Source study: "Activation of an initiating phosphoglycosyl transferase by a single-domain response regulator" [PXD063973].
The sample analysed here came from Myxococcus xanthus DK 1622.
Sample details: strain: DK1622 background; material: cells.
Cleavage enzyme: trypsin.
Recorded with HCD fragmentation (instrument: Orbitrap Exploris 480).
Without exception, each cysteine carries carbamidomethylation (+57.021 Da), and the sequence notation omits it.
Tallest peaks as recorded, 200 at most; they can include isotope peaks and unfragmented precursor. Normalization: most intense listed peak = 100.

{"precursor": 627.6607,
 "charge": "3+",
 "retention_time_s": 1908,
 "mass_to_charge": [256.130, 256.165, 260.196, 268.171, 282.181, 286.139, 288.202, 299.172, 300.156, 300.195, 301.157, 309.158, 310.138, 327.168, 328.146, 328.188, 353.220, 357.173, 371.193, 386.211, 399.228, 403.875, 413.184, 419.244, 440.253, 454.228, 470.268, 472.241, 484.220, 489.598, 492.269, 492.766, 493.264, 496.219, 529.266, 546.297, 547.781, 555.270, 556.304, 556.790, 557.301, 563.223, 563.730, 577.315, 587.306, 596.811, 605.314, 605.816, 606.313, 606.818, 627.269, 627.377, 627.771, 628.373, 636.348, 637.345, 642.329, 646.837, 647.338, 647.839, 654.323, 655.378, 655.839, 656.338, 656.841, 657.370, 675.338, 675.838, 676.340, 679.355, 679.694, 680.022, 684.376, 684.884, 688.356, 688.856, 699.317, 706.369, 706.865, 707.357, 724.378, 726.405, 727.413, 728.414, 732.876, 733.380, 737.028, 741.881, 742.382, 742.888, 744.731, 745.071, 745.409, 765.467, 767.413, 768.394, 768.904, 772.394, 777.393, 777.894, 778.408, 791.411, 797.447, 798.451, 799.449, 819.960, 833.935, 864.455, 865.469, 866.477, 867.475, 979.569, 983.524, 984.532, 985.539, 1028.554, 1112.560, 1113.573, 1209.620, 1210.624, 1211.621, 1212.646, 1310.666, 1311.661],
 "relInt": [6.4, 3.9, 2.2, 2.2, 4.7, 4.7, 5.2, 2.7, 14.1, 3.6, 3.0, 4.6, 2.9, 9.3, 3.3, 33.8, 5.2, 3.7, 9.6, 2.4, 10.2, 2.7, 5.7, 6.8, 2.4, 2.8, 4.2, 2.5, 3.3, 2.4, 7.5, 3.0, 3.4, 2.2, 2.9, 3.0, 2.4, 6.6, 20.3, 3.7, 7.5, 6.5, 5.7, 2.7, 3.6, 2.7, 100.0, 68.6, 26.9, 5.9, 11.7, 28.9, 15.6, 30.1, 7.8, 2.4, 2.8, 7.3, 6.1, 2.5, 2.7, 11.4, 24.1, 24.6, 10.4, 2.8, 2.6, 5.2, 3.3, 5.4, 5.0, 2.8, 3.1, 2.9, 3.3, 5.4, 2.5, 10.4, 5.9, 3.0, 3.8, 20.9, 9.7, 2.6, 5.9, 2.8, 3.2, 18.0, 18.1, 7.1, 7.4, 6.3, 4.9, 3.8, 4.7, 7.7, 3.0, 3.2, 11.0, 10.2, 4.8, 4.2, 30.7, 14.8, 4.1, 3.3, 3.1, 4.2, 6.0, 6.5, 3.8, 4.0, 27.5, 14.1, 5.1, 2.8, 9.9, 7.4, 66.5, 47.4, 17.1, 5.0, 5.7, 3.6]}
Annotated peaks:
y(10) 2+ 605.314
y(10) 2+ iso1 605.816
y(10) 1209.620
y(10) iso1 1210.624
b(3) 328.188
y(7) 797.447
y(8) 983.524
y(10) 2+ iso2 606.313
y(11) 2+ iso1 656.338
y(11) 2+ 655.839
y(6) 726.405
y(4) 556.304
y(13) 2+ iso1 742.382
y(13) 2+ 741.881
y(10) iso2 1211.621
y(7) iso1 798.451
y(8) iso1 984.532
int DLA 300.156
y(5) 655.378
y(14) 2+ 777.393
y(12) 2+ 706.369
y(11) 2+ iso2 656.841
b(4) 399.228
y(14) 2+ iso1 777.894
y(9) 1112.560
y(6) iso1 727.413
int DLAA 371.193
y(14)-H2O 2+ 768.394
y(8) 2+ 492.269
y(9) iso1 1113.573
y(11)-H2O 2+ 646.837
y(13) 2+ iso2 742.888
y(3) 419.244
y(11)-H2O 2+ iso1 647.338
y(10) 2+ iso3 606.818
y(12) 2+ iso1 706.865
y(13)-H2O 2+ 732.876
int PEW 413.184
y(11) 1310.666
y(2) 288.202
y(8) iso2 985.539
b(5) 470.268
y(7) iso2 799.449
int LAA 256.165
y(9) 2+ 556.790
y(11) iso1 1311.661
a(3) 300.195
y(8) 2+ iso2 493.264
int PEWA 484.220
y(15) 2+ 833.935
y(8) 2+ iso1 492.766
int DLA iso1 301.157
y(13)-H2O 2+ iso1 733.380
int PEWAAV 654.323
y(10)-NH3 2+ 596.811
y(6) iso2 728.414
y(11)-H2O 2+ iso2 647.839
y(9)-H2O 2+ 547.781
Best candidate: VDLAATTPEWAAVHMLR
Probability correct: 99%
Molecular formula: C84H133N23O24S | Precursor error: -0.6 ppm | Explained intensity: 71% | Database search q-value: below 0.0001 | Order taken from the database: V1-D2, L16-R17